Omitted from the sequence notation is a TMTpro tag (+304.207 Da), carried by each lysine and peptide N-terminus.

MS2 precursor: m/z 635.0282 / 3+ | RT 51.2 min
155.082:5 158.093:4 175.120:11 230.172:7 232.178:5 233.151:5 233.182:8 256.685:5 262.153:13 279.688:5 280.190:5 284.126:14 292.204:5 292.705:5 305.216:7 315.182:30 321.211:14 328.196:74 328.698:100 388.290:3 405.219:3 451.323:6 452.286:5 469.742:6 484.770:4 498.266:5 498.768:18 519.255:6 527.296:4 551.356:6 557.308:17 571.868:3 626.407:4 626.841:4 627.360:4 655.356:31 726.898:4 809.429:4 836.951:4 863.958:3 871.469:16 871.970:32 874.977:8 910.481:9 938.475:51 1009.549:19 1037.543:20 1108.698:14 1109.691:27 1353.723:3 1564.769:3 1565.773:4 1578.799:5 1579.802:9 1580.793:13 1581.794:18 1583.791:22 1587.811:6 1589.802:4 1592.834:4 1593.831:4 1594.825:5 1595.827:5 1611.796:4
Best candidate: FVASKNEQESR
Estimated probability: 90%
Mods: only the fixed ones; Chemical formula: C70[13C]14H137N19[15N]4O26; Precursor error: +9.0 ppm; Explained intensity: 7%; Bond coverage: 5 of 10; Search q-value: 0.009; Measured neutral mass: 1902.063 Da; Order not fixed by the main ion series: A3-E7, Q8-E9
Assignments:
175.120 y1
262.153 y2
519.255 y4
452.286 b1
551.356 b2
158.093 y1-17
305.216 cleaved tag

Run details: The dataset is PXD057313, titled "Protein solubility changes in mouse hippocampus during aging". Source species: Mus musculus. Digestion was done with trypsin. MS2 spectra: HCD, acquired on Orbitrap Exploris 480.